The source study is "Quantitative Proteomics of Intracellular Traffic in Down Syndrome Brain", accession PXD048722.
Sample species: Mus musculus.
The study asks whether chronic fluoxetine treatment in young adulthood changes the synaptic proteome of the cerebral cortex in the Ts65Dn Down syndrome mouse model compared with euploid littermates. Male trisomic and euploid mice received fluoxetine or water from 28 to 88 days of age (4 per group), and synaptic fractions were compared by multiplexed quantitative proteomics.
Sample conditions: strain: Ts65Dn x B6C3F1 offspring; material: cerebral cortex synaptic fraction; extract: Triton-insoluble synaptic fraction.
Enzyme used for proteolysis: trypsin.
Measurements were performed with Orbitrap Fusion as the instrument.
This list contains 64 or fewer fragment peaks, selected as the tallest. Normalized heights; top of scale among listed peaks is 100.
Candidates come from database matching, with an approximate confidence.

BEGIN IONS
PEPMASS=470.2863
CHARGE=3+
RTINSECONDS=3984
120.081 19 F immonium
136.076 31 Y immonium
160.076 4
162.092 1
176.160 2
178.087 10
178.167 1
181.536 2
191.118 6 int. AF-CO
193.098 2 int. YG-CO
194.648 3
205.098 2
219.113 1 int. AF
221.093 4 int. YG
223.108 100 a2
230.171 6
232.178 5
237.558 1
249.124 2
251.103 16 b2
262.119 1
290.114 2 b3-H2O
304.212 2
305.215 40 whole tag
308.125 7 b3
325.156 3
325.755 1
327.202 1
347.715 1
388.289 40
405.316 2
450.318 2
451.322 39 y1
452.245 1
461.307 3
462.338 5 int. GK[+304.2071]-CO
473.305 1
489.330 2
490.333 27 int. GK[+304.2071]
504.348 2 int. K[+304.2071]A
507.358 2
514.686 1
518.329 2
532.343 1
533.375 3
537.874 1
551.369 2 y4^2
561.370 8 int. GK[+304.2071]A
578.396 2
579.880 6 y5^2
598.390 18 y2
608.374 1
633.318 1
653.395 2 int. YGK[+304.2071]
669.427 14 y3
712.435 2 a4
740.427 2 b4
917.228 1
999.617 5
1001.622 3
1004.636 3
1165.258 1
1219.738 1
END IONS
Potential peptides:
1. SYGK[+304.2071]AFK[+304.2071] (prob. 98%)
Error: -0.0 ppm
Matched intensity: 73%
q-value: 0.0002
Protein: 2',3'-cyclic-nucleotide 3'-phosphodiesterase (Cnp, P16330)
Organism: Mus musculus
Observed mass: 1407.837 Da
Order not shown by the fragments: S1-Y2